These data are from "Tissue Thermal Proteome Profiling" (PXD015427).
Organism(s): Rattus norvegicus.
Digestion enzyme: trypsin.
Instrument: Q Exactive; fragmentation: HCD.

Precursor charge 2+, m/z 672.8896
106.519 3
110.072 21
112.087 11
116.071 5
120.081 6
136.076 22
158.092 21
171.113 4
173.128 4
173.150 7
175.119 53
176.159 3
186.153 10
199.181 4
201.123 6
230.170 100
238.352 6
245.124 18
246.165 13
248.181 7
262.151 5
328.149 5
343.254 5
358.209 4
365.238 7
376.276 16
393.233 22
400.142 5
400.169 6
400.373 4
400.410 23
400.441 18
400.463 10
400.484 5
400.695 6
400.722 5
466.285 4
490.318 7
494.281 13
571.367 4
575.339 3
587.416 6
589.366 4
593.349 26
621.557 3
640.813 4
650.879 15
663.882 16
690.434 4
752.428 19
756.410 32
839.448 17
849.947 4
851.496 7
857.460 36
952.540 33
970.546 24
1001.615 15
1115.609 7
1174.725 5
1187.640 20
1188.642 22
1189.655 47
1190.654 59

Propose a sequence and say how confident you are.
(+229.16)-YTVYTLISR
Estimated confidence: 0.99

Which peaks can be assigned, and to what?
cleaved tag	230.170
y_1	175.119
b_5	857.460
y_8	952.540
b_4	756.410
b_3	593.349
b_6	970.546
immonium Y	136.076
b_1	393.233
y_1-NH3	158.092
y_6	752.428
y_2-NH3	245.124
b_5-H2O	839.448
parent-H2O^2	663.882
b_2	494.281
immonium R-NH3	112.087
y_7	851.496
a_1	365.238
internal TV	201.123
y_2	262.151
internal TV-CO	173.128
y_5	589.366
y_3-NH3	358.209
a_2	466.285
b_3-H2O	575.339

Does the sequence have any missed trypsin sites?
There are none.

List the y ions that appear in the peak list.
y1, y2, y5, y6, y7 and y8.